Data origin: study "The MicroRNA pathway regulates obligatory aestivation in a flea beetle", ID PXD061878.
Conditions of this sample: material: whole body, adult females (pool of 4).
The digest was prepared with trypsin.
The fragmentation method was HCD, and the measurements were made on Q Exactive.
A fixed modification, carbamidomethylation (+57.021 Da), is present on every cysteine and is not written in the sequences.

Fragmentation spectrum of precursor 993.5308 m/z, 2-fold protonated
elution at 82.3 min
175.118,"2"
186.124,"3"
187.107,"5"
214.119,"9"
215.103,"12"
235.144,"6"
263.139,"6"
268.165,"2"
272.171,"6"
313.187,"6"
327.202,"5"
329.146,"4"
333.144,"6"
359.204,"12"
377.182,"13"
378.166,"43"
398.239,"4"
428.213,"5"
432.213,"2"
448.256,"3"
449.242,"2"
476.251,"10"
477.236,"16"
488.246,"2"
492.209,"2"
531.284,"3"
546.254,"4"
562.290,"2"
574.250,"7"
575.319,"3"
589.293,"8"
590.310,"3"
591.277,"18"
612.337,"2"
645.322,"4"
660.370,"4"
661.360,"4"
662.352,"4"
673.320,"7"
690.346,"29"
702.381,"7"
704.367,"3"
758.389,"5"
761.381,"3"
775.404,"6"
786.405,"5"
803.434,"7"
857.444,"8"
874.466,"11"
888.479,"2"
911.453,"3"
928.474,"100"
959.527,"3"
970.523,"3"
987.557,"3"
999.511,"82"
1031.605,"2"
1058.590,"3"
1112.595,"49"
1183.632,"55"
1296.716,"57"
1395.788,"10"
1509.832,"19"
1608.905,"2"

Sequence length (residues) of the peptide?
The peptide has 18 residues.

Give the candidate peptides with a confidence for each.
DVYVNVLALAPEITESPR
Probability: 99%

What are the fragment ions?
175.12 y1
272.17 y2
359.20 y3
488.25 y4
589.29 y5
702.38 y6
928.47 y8
999.51 y9
1112.60 y10
1183.63 y11
1296.72 y12
1395.79 y13
1509.83 y14
1608.91 y15
215.10 b2
378.17 b3
477.24 b4
591.28 b5
690.35 b6
803.43 b7
874.47 b8
987.56 b9
1058.59 b10
911.45 y8-NH3
574.25 b5-NH3
673.32 b6-NH3
786.41 b7-NH3
857.44 b8-NH3
970.52 b9-NH3
187.11 a2
449.24 a4
662.35 a6
186.12 int VN-CO
214.12 int VN
235.14 int VY-CO
263.14 int VY
313.19 int VNV
327.20 int NVL
377.18 int YVN
398.24 int NVLA
476.25 int VYVN

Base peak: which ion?
m/z 928.474 is identified as y8, representing the last 8 residues (PEITESPR), charge 1+.

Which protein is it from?
Neuroglian (PSYICH_LOCUS4251, A0A9P0G7T6), residues 418 to 435.